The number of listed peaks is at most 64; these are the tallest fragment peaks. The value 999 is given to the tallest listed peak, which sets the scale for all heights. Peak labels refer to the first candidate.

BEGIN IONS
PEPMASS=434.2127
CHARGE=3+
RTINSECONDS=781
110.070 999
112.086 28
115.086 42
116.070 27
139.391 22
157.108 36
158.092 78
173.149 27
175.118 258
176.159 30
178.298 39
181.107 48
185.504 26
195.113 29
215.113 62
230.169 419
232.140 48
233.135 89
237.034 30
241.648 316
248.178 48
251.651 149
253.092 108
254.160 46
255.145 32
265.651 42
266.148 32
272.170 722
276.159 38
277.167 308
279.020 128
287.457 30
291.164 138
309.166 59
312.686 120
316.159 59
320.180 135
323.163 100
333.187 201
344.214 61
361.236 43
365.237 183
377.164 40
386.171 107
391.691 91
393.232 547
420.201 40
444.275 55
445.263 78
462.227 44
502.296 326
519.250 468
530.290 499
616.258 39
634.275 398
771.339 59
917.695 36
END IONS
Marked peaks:
110.070 → imm(H)
112.086 → imm(R-NH3)
157.108 → y(1)-H2O
158.092 → y(1)-NH3
175.118 → y(1)
215.113 → y(2)-NH3
230.169 → cleaved tag
232.140 → y(2)
253.092 → HD internal
265.651 → b(2)(2+)
316.159 → y(3)-NH3
333.187 → y(3)
365.237 → a(1)
377.164 → y(7)-H2O(2+)
386.171 → y(7)(2+)
391.691 → b(4)(2+)
393.232 → b(1)
420.201 → b(5)(2+)
462.227 → y(4)
502.296 → a(2)
519.250 → y(5)
530.290 → b(2)
634.275 → y(6)
771.339 → y(7)
Peptide call: [+229.1629]-YHHDGETGR [0.99]
Mods: a TMT 6/10/11-plex tag on the N-terminus
Molecular formula: C52[13C]4H82N17[15N]O18
Calculated monoisotopic mass: 1299.6159 Da
From protein: Protein misato homolog 1 (Msto1, Q2YDW2)
Taxon: Mus musculus
Precursor neutral mass: 1299.616 Da

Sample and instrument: The study covers Homo sapiens and Mus musculus. Protein cleavage by trypsin. Fragmentation was done with HCD.